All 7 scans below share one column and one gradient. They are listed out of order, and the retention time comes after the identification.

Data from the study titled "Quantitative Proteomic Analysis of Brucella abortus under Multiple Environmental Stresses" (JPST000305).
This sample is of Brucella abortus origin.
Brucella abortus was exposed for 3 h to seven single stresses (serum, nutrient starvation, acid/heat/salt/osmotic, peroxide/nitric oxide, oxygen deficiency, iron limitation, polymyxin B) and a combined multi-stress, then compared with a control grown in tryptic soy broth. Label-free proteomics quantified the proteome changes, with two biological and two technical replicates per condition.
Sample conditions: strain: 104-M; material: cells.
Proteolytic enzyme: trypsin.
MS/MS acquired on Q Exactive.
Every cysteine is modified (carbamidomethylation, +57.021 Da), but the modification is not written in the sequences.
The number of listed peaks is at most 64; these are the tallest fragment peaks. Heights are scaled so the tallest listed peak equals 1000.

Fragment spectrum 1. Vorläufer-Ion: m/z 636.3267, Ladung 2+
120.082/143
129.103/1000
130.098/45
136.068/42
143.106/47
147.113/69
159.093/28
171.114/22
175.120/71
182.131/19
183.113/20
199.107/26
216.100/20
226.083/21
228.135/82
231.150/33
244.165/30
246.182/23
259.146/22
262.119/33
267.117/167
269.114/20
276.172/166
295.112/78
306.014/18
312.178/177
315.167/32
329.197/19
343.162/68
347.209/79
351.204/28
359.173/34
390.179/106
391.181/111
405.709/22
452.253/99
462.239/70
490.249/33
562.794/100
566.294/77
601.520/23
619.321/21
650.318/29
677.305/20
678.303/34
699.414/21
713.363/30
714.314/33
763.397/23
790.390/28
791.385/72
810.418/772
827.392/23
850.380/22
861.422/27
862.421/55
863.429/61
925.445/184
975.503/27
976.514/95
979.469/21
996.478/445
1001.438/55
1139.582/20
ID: FKADPFNTGFK
Match probability: 99%
Peak labels:
* 120.082 = immonium F
* 129.103 = y1-H2O
* 147.113 = y1
* 216.100 = internal-NT
* 259.146 = b2-NH3
* 262.119 = internal-FN
* 276.172 = b2
* 315.167 = internal-KAD
* 329.197 = b3-H2O
* 347.209 = b3
* 351.204 = y3
* 359.173 = internal-PFN
* 405.709 = y7 2+
* 452.253 = y4
* 462.239 = b4
* 562.794 = y10 2+
* 566.294 = y5
* 713.363 = y6
* 810.418 = y7
* 925.445 = y8
* 979.469 = y9-NH3
* 996.478 = y9
Elution time: 45.1 minutes

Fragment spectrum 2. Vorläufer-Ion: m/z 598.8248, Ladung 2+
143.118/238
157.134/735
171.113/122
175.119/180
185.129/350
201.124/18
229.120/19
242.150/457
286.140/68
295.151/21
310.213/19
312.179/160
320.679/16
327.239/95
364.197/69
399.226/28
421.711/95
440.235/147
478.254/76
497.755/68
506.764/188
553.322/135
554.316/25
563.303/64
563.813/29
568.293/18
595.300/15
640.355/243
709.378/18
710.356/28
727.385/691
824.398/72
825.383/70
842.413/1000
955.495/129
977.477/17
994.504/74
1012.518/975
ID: ALGLDSSLQHR
Match probability: 99%
Peak labels:
* 143.118 = internal-LG-CO
* 157.134 = a2
* 171.113 = internal-LG
* 175.119 = y1
* 185.129 = b2
* 201.124 = internal-SL
* 229.120 = internal-LD
* 242.150 = b3
* 286.140 = internal-GLD
* 295.151 = y2-NH3
* 312.179 = y2
* 320.679 = y5 2+
* 364.197 = y6 2+
* 399.226 = internal-LGLD
* 421.711 = y7 2+
* 440.235 = y3
* 478.254 = y8 2+
* 497.755 = y9-H2O 2+
* 506.764 = y9 2+
* 553.322 = y4
* 563.303 = y10 2+
* 640.355 = y5
* 709.378 = y6-H2O
* 710.356 = y6-NH3
* 727.385 = y6
* 824.398 = y7-H2O
* 825.383 = y7-NH3
* 842.413 = y7
* 955.495 = y8
* 994.504 = y9-H2O
* 1012.518 = y9
Elution time: 34.0 minutes

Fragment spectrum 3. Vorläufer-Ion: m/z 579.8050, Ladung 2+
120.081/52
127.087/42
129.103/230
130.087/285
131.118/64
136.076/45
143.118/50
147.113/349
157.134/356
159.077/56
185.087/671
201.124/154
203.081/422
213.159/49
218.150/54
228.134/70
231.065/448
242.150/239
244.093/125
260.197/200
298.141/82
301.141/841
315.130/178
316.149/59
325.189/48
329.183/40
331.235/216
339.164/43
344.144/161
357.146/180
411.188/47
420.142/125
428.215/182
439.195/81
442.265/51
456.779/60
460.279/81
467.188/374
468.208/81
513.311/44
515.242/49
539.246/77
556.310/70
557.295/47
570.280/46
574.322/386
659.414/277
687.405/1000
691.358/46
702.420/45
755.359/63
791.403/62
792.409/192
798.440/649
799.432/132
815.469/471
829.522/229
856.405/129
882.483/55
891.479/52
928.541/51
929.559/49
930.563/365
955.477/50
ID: DDLQLNEALK
Match probability: 99%
Peak labels:
* 129.103 = y1-H2O
* 130.087 = y1-NH3
* 147.113 = y1
* 231.065 = b2
* 260.197 = y2
* 315.130 = internal-NEA
* 316.149 = a3
* 331.235 = y3
* 344.144 = b3
* 428.215 = internal-LNEA
* 442.265 = y4-H2O
* 460.279 = y4
* 556.310 = y5-H2O
* 557.295 = y5-NH3
* 574.322 = y5
* 687.405 = y6
* 798.440 = y7-NH3
* 815.469 = y7
* 928.541 = y8
Elution time: 45.2 minutes

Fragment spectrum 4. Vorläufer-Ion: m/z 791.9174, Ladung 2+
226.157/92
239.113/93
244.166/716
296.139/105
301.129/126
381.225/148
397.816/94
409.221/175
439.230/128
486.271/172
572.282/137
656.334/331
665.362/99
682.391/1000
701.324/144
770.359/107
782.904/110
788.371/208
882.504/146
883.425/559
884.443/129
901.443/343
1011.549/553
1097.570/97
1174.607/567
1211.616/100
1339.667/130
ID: LGTHYESIPVNQPK
Match probability: 99%
Peak labels:
* 226.157 = y2-H2O
* 239.113 = internal-TH
* 244.166 = y2
* 301.129 = internal-HY
* 381.225 = a4
* 409.221 = b4
* 439.230 = internal-PVNQ
* 486.271 = y4
* 572.282 = b5
* 656.334 = y11 2+
* 665.362 = y6-NH3
* 682.391 = y6
* 701.324 = b6
* 770.359 = b7-H2O
* 782.904 = p-H2O 2+
* 788.371 = b7
* 882.504 = y8
* 883.425 = b8-H2O
* 901.443 = b8
* 1011.549 = y9
* 1097.570 = b10
* 1174.607 = y10
* 1211.616 = b11
* 1339.667 = b12
Elution time: 33.1 minutes

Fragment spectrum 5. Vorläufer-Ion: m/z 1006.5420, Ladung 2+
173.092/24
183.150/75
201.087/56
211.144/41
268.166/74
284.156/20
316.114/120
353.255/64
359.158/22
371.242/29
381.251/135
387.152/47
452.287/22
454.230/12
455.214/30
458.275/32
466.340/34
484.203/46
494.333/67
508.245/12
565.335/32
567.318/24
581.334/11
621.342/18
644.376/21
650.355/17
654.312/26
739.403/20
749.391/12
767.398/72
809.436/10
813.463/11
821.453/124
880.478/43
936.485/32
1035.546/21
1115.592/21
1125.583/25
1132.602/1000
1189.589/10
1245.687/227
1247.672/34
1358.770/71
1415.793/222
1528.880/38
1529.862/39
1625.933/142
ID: AEDAPIGLIPVDSLYSPVR
Match probability: 99%
Peak labels:
* 173.092 = a2
* 183.150 = internal-PI-CO
* 201.087 = b2
* 211.144 = internal-PI
* 268.166 = internal-PIG
* 316.114 = b3
* 359.158 = a4
* 371.242 = y3
* 381.251 = internal-PIGL
* 387.152 = b4
* 458.275 = y4
* 484.203 = b5
* 494.333 = internal-PIGLI
* 621.342 = y5
* 654.312 = b7
* 739.403 = a8
* 749.391 = b8-H2O
* 767.398 = b8
* 813.463 = y15 2+
* 821.453 = y7
* 880.478 = b9
* 936.485 = y8
* 1035.546 = y9
* 1132.602 = y10
* 1245.687 = y11
* 1358.770 = y12
* 1415.793 = y13
* 1528.880 = y14
* 1625.933 = y15
Elution time: 70.5 minutes

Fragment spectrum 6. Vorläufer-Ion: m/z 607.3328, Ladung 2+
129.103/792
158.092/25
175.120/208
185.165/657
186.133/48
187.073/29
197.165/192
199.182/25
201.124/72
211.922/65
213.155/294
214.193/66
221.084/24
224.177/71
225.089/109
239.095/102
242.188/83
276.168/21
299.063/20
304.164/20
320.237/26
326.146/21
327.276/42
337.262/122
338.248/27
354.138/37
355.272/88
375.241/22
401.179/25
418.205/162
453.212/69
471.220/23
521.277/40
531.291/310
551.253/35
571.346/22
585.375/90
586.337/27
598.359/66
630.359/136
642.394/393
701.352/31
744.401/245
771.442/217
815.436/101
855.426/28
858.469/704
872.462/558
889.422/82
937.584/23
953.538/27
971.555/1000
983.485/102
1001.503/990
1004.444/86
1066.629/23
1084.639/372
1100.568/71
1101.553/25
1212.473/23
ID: LVEGANVINER
Match probability: 99%
Peak labels:
* 158.092 = y1-NH3
* 175.120 = y1
* 185.165 = a2
* 304.164 = y2
* 401.179 = y3-NH3
* 418.205 = y3
* 531.291 = y4
* 630.359 = y5
* 744.401 = y6
* 815.436 = y7
* 872.462 = y8
* 983.485 = y9-H2O
* 1001.503 = y9
* 1100.568 = y10
Looks chimeric with: KLLSEGPIVTR, charge 2, m/z 606.87; its peaks: b2 242.188, y2 276.168, b3 355.272, b5 571.346, y5 585.375, y6 642.394, y7 771.442, y8 858.469, y9 971.555, y10 1084.639
Elution time: 35.4 minutes

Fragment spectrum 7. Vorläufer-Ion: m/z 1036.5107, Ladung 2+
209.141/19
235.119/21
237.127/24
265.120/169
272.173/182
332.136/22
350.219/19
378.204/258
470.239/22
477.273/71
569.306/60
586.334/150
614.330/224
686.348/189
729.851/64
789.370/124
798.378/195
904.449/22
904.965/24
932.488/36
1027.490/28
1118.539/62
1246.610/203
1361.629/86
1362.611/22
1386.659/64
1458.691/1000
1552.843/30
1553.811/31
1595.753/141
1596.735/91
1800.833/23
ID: TYLVHPDGAGEFVPTSEPR
Match probability: 99%
Peak labels:
* 235.119 = internal-HP
* 237.127 = a2
* 265.120 = b2
* 272.173 = y2
* 350.219 = internal-LVH
* 378.204 = b3
* 470.239 = y4-H2O
* 477.273 = b4
* 586.334 = a5
* 614.330 = b5
* 686.348 = y6
* 729.851 = y14 2+
* 789.370 = y15-H2O 2+
* 798.378 = y15 2+
* 904.449 = y17 2+
* 932.488 = y8
* 1118.539 = y10
* 1246.610 = y12
* 1361.629 = y13
* 1386.659 = b13
* 1458.691 = y14
* 1595.753 = y15
* 1800.833 = b17
Elution time: 47.1 minutes